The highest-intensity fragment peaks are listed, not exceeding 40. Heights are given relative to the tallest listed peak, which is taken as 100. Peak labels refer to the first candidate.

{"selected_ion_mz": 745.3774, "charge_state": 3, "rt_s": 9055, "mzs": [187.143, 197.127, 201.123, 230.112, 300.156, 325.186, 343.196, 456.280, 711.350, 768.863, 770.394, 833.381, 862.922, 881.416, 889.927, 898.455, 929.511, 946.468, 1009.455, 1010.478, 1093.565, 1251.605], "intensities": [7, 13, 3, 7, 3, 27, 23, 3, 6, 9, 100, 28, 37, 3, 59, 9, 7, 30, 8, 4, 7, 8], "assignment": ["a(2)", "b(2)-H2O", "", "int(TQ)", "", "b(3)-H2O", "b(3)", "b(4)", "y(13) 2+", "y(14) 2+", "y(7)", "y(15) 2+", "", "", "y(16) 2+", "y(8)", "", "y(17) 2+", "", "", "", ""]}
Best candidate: LTQILEDAVSEHQPPMVNGR
P(correct): 0.90
Modified residues: none | Mass error: -2.6 ppm | Bond coverage: 7 of 19 | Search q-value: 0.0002 | Source protein: GTPase Der (der, Q88PJ3) | Protein positions: 374-393 | Organism: Pseudomonas putida | Measured neutral mass: 2233.110 Da

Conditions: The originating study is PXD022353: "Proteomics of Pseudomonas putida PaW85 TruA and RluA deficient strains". The sample originates from Pseudomonas putida KT2440. Recorded for this sample: strain: PaW85 (KT2440 isogenic); material: whole cells; genotype: truA deletion; medium: M9 glucose + casamino acids; time: mid-log phase. Protease used: trypsin. MS instrument: LTQ Orbitrap XL.